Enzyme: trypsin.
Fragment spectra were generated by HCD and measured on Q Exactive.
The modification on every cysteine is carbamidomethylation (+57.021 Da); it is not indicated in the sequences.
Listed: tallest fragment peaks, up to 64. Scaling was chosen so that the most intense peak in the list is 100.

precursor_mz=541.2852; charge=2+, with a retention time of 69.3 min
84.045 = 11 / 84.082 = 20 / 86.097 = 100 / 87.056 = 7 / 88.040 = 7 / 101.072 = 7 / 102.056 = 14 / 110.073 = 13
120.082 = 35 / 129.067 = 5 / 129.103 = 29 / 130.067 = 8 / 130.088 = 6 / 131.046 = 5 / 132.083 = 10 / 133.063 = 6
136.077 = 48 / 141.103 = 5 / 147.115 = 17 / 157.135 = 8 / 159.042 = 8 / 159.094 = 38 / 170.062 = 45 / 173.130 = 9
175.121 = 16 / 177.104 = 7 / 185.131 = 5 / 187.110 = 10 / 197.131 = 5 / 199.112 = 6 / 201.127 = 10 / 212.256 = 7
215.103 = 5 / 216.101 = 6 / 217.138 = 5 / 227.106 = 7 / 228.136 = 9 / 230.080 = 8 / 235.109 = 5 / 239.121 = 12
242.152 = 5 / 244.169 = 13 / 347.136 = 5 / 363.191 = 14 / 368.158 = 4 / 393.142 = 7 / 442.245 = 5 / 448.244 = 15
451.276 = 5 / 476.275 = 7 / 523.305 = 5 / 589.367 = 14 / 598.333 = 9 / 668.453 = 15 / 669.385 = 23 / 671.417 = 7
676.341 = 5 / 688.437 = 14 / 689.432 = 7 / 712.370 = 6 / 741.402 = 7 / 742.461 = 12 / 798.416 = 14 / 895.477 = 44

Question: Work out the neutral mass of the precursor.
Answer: Computed: 1080.556 Da. Method: (m/z − 1.00728) × 2.

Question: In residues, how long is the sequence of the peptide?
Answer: Residue count: 8.

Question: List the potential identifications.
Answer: WPEAFLYR
Est. probability: 99%
Alternatives: none found

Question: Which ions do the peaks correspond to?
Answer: 84.045 Imm-E-H2O, 86.097 Imm-L/I, 102.056 Imm-E, 120.082 Imm-F, 136.077 Imm-Y, 159.094 Imm-W, 175.121 y1, 199.112 int PE-CO, 227.106 int PE, 448.244 y7++, 451.276 y3, 598.333 y4, 669.385 y5, 798.416 y6, 895.477 y7

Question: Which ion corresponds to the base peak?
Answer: The annotation at m/z 86.097 is Imm-L/I, which stands for the immonium ion of leucine or isoleucine.

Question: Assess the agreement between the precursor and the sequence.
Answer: The computed m/z is 541.2769; the error is therefore +15.3 ppm.